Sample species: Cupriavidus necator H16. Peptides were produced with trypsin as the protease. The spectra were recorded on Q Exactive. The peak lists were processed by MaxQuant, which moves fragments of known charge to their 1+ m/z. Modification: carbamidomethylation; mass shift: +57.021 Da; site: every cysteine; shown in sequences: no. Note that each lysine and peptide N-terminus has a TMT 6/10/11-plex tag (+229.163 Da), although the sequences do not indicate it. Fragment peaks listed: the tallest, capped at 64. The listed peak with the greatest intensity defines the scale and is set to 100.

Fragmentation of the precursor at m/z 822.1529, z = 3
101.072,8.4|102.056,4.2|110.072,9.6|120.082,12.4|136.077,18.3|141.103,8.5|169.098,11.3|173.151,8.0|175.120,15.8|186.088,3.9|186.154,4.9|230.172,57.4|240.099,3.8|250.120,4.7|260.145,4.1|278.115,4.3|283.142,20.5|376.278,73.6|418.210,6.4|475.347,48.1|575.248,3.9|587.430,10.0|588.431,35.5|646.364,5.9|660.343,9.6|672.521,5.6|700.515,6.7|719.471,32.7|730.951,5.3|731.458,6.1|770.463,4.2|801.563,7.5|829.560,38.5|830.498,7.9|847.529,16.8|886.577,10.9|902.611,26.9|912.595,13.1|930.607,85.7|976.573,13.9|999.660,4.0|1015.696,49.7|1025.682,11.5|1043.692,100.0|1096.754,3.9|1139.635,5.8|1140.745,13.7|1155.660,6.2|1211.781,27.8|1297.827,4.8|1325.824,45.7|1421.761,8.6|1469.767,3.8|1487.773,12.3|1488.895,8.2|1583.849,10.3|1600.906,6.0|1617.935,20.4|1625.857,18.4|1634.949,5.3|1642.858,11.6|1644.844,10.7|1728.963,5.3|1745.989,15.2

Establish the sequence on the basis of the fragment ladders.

Precursor at m/z 822.1529 and 3+, hence neutral mass 2463.437 Da.

In the y series, reading runs from the C-terminus and begins at water plus a proton (19.018):
y1 376.278: +357.260 = K(+229.16)
y2 475.347: +99.069 = V
y3 588.431: +113.084 = L/I
y4 719.471: +131.040 = M
y5 847.529: +128.058 = Q
y6 976.573: +129.044 = E
y7 1139.635: +163.062 = Y
y ion 1421.761: +282.126 = an unresolved gap
Between the last y ion and the whole peptide (MH+): 1042.68 = an unresolved gap

The b series goes from the N-terminus, and its starting value is a proton (1.007):
b1 587.430: +586.423 = K(+229.16) with the terminal +229.16
b2 700.515: +113.085 = L/I
b3 829.560: +129.045 = E
b4 930.607: +101.047 = T
b5 1043.692: +113.085 = L/I
b6 1140.745: +97.053 = P
b7 1211.781: +71.036 = A
b8 1325.824: +114.043 = N
b9 1488.895: +163.071 = Y
b10 1617.935: +129.040 = E
b11 1745.989: +128.054 = Q

Answer: the peptide is KIETIPANYEQMLVK, with calculated mass 2463.438 Da. The masses do not tell L from I, so that choice is not read from the ladders.

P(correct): 99%
Ion assignments: 1043.692 [b5], 930.607 [b4], 376.278 [y1], 230.172 [tag ion], 1015.696 [a5], 475.347 [y2], 1325.824 [b8], 829.560 [b3], 588.431 [y3], 719.471 [y4], 1211.781 [b7], 902.611 [a4], 283.142 [int PAN], 1617.935 [b10], 136.077 [imm Y], 847.529 [y5], 1745.989 [b11], 976.573 [y6], 1140.745 [b6], 912.595 [b4-H2O], 1025.682 [b5-H2O], 169.098 [int PA], 587.430 [b1], 1421.761 [y10], 141.103 [int PA-CO], 101.072 [imm Q], 1488.895 [b9], 830.498 [y5-NH3], 801.563 [a3], 700.515 [b2], 1600.906 [b10-NH3], 1139.635 [y7], 672.521 [a2], 1728.963 [b11-NH3], 1297.827 [a8], 250.120 [int NY-CO], 278.115 [int NY], 102.056 [imm E], 575.248 [int PANYE], 186.088 [int AN]